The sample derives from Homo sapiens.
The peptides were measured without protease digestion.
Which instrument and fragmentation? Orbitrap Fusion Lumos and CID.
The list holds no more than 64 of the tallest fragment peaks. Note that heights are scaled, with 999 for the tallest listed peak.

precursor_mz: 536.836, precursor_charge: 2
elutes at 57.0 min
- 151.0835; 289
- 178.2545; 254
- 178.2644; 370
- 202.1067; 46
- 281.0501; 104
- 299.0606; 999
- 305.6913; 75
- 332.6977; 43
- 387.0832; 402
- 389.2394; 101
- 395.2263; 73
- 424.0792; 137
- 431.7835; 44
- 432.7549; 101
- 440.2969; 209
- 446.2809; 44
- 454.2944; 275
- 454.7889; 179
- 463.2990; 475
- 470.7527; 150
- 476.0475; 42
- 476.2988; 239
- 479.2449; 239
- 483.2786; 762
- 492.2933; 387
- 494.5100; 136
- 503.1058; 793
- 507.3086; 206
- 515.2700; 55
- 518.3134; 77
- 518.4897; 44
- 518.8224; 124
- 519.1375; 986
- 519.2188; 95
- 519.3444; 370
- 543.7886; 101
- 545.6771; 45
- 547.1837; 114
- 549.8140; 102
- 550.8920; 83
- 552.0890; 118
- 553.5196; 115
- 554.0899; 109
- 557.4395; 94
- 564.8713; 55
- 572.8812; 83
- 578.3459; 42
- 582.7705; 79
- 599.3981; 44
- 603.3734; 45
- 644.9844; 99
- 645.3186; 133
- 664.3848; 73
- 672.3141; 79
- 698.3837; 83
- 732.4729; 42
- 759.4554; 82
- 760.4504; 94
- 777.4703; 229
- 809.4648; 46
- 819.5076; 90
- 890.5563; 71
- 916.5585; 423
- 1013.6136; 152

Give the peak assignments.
[(819.5076, "y7"), (916.5585, "y8 +P"), (305.6913, "b5++"), (454.2944, "b8++ +AIL"), (664.3848, "b6-NH3"), (332.6977, "b6-NH3++"), (777.4703, "b7-NH3"), (389.2394, "b7-NH3++"), (890.5563, "b8-NH3")]

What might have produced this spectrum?
RPRLSAILF 99%

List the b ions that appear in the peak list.
b5 and b8.

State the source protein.
Protein diaphanous homolog 3 (DIAPH3, Q9NSV4), residues 797 to 805.

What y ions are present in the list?
y7 and y8.

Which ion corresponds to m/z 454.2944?
At m/z 454.2944 the ion is b8++, which denotes the first 8 residues (RPRLSAIL), charge 2+.